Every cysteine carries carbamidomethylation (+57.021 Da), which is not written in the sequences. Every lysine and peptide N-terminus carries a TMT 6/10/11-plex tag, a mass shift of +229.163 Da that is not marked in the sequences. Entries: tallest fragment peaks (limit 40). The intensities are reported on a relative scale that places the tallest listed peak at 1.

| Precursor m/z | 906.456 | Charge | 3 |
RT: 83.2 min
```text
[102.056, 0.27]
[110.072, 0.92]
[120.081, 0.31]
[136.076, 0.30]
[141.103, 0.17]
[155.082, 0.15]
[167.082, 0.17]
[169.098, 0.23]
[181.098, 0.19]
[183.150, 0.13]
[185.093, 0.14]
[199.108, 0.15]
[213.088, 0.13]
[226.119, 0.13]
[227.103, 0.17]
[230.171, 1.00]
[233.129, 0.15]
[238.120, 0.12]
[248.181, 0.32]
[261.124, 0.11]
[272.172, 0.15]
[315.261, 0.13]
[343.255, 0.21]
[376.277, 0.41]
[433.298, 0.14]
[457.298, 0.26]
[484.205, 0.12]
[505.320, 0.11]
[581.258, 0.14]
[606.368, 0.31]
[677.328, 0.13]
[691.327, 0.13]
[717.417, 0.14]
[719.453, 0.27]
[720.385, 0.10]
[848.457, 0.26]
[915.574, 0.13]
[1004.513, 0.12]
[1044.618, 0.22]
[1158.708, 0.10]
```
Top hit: INPYMSS[Phospho]PCHIEM[Oxidation]ILTEK
Chance of being right: 80%
Close rivals: INPYMS[Phospho]SPCHIEM[Oxidation]ILTEK (20%)
Positional isomers that this scan does not fully resolve.
Fragment annotation under the best match: tag ion at 230.17; Imm-H at 110.07; y1+ at 376.28; y3+ at 606.37; Imm-Y at 136.08; y4+ at 719.45; Imm-E at 102.06; b5+ at 848.46; b2+ at 457.30; y7-CH4SO+ at 1044.62; b1+ at 343.26; b4+ at 717.42; y6-CH4SO+ at 915.57; a1+ at 315.26; b7-H3PO4+ at 1004.51; y2+ at 505.32

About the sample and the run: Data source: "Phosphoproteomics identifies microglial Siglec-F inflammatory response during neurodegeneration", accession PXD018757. The sample analysed here came from Mus musculus. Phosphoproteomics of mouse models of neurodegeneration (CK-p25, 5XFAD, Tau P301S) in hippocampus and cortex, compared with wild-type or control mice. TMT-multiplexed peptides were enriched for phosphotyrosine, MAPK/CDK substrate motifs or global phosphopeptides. Sample details: method: TMT labelled, phosphopeptide enrichment, LC-MS/MS. Enzymatic digestion was performed using trypsin. Fragmentation used: HCD.